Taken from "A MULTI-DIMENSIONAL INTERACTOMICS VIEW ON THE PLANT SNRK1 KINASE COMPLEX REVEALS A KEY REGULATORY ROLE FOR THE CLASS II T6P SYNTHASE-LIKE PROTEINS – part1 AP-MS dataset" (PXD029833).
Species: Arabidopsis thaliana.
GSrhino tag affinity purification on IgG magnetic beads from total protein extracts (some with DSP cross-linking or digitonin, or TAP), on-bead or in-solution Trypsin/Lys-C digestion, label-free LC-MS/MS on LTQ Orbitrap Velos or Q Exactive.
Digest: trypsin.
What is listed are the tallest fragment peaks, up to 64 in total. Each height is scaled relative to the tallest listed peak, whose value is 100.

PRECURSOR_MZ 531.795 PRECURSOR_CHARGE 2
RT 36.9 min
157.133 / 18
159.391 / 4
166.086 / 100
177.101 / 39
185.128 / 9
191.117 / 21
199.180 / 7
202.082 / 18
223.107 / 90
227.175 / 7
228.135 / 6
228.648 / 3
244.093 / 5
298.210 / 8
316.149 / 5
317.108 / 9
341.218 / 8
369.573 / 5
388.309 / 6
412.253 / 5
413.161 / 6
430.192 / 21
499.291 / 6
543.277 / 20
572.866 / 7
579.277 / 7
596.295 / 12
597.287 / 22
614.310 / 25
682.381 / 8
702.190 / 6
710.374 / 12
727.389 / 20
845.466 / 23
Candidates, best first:
  ALLNSDLIGF (near certain, 99%)
Modified residues: none; Matched intensity: 72%; Specificity: one end was not made by the enzyme
Fragment annotation: a2 at 157.133; y1 at 166.086; b2 at 185.128; int. LL-CO at 199.180; int. NS at 202.082; y2 at 223.107; int. LL at 227.175; int. LN at 228.135; b3 at 298.210; int. SDL at 316.149; int. NSD at 317.108; int. LLN at 341.218; b4 at 412.253; int. LNSD at 430.192; b5 at 499.291; b6-H2O at 596.295; b6-NH3 at 597.287; b6 at 614.310; b7-NH3 at 710.374; b7 at 727.389